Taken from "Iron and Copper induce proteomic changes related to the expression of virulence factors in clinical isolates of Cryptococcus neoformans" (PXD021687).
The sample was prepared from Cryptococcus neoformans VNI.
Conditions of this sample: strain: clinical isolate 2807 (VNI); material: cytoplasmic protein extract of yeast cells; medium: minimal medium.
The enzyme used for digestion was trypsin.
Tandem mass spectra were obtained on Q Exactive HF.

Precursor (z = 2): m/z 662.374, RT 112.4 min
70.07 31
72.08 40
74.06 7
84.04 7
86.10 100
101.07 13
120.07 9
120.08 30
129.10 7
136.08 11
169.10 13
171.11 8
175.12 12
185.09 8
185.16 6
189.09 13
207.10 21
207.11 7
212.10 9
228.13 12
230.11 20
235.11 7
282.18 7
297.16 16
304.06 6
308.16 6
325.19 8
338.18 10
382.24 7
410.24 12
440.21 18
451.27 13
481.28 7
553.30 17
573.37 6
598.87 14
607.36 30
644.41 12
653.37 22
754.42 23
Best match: QTLNLFGVIYR [99%]
Modified residues: none; Molecular formula: C62H98N16O16; Theoretical neutral mass: 1322.7347 Da; Cleavages seen: 6 of 10; Protein: Alpha-1,4 glucan phosphorylase (CNAG_06666, J9VRE2); Location: 662-672
Peaks accounted for: 72.08 [immonium V]; 74.06 [immonium T]; 84.04 [immonium Q-NH3]; 86.10 [immonium L/I]; 101.07 [a1]; 120.08 [immonium F]; 136.08 [immonium Y]; 175.12 [y1]; 212.10 [b2-H2O]; 228.13 [int(LN)]; 230.11 [b2]; 325.19 [b3-H2O]; 338.18 [y2]; 440.21 [b4-NH3]; 451.27 [y3]; 553.30 [b5-NH3]; 607.36 [y5]; 653.37 [parent-H2O++]; 754.42 [y6]
Probably co-isolated: GAPAIASLAALTLR/2 at m/z 662.90, with 297.16 [b4]; 410.24 [b5]; 481.28 [b6]; 573.37 [y5]; 644.41 [y6]